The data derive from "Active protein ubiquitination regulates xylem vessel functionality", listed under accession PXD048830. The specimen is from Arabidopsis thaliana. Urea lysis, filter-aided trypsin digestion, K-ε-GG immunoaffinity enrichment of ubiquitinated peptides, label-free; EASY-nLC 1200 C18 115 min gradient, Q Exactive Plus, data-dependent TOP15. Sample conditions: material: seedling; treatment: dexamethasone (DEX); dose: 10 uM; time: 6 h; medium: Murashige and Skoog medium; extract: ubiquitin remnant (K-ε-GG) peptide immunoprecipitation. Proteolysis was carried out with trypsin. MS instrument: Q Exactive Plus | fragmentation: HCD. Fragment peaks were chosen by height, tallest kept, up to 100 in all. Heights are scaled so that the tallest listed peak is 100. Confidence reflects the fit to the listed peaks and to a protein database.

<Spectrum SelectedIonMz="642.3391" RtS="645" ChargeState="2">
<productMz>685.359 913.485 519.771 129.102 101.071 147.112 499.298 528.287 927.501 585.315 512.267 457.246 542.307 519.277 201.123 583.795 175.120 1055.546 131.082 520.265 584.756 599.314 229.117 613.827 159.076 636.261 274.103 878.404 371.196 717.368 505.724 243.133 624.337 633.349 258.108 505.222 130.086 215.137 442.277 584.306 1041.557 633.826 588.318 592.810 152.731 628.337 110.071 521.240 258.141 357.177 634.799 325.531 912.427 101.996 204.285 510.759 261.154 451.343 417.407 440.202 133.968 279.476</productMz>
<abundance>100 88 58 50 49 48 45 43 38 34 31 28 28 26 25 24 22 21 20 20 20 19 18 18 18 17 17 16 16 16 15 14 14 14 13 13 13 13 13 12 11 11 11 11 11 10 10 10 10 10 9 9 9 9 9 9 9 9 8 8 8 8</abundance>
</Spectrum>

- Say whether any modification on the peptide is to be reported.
  Yes: a diglycine remnant of ubiquitin on K4.

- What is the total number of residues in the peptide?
  Its length is 11 residues.

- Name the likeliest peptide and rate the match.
  VEQK(+114.04)GEGPGLR
Confidence: 99%

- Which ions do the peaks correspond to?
  101.071 [imm(Q)] | 175.120 [y1] | 201.123 [a2] | 229.117 [b2] | 357.177 [b3] | 442.277 [y4] | 499.298 [y5] | 519.277 [y9-H2O^2+] | 519.771 [y9-NH3^2+] | 528.287 [y9^2+] | 583.795 [y10-H2O^2+] | 592.810 [y10^2+] | 599.314 [b4] | 628.337 [y6] | 633.826 [precursor-NH3^2+] | 685.359 [y7] | 927.501 [y8] | 1055.546 [y9]

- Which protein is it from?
  Thiohydroximate-O-sulfate sulfur/sulfate-lyase (nitrile-forming) NSP1 (NSP1, Q9SDM9), residues 156 to 166; number of other genes with the same peptide: 3.

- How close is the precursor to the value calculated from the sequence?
  The m/z calculates to 642.3388, so the error is +0.5 ppm.